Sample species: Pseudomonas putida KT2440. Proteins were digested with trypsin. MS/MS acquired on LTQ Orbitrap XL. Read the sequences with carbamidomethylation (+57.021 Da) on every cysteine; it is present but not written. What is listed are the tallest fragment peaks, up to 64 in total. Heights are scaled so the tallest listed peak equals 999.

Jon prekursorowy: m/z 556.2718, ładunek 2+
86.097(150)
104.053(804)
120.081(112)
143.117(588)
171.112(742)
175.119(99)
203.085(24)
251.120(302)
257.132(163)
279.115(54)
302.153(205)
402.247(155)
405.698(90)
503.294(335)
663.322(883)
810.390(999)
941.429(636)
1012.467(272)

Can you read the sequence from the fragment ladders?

Charge 2+ and m/z 556.2718 put the neutral mass of the precursor at 1110.529 Da.

Series: y; read from: C-terminus; start: water plus a proton (19.018):
y1 175.119: +156.101 = R
y? 402.247: +227.128 = a gap (could be A + R, or L/I + N, or Q + V, in either order)
y? 503.294: +101.047 = T
y? 663.322: +160.028 = C(+57.02)
y? 810.390: +147.068 = F
y? 941.429: +131.039 = M
y? 1012.467: +71.038 = A
Going from the last y ion to the whole peptide (MH+): 99.07 = V

Reading from the N-terminal end, the b series starts at a proton (1.007):
b2 171.112: +170.105 = a gap (could be A + V, or G + L/I, in either order)
b3 302.153: +131.041 = M

So far the sequence reads VAMFCT<227.128>R, with masses in place of the unread parts.

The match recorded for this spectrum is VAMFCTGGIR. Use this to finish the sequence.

Gap 227.128 -> GGI (227.127)
The whole peptide comes to 1110.531 Da, against 1110.529 measured.

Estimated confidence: 0.99
Assigned peaks:
810.39	y7
663.32	y6
104.05	Imm-M
171.11	b2
941.43	y8
143.12	a2
503.29	y5
251.12	MF-CO internal
1012.47	y9
302.15	b3
402.25	y4
86.10	Imm-L/I
120.08	Imm-F
175.12	y1
405.70	y7^2
279.12	MF internal
203.09	AM internal